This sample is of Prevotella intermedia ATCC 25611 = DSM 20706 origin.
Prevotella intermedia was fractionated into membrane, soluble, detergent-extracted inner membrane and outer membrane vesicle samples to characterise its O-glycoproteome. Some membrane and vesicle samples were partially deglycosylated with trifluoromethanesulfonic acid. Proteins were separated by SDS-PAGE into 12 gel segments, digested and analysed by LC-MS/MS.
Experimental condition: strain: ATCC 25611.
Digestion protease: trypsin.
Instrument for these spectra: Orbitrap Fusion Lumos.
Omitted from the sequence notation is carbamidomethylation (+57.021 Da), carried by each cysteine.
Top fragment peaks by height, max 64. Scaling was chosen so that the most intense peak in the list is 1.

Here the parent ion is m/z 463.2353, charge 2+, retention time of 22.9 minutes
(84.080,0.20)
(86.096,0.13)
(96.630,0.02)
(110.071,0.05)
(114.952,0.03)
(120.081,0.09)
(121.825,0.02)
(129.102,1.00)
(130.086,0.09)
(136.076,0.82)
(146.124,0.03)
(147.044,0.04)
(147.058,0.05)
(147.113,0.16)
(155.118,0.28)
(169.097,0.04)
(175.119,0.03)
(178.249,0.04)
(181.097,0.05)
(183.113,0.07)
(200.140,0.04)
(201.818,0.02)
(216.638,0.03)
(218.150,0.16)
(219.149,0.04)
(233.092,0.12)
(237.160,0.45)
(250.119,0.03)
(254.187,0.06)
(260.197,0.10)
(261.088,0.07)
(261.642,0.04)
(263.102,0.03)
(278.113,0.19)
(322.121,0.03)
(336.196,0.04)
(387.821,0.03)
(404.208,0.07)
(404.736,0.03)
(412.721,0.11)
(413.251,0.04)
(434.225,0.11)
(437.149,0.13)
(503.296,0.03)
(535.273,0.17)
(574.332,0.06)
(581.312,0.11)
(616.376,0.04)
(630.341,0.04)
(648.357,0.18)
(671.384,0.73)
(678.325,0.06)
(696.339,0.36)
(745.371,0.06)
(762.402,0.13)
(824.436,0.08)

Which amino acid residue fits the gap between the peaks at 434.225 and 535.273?
That is a gap of 101.048, so it matches threonine (T) (residue mass 101.048).

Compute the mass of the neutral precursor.
924.456 Da; that is (m/z − 1.00728) times 2.

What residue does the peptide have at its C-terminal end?
Lysine (K).

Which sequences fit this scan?
YNLTSEAK [very strong]

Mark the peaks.
y1-H2O 129.102
Imm-Y 136.076
Imm-K-NH3 84.080
b2 278.113
y6 648.357
y5 535.273
y2 218.150
y1 147.113
y7 762.402
Imm-L/I 86.096
y4 434.225
y1-NH3 130.086
b2-NH3 261.088
y7-NH3 745.371
y2-H2O 200.140
y6-H2O 630.341
a2 250.119

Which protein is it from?
OmpA family protein (CTM50_12445, A0A2D3NE96), residues 288 to 295; the same sequence is also encoded elsewhere (other genes: 10).

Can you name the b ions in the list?
b2.

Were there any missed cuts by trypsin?
There are none.

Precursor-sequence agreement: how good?
m/z calculated: 463.2349. Resulting error: +0.8 ppm.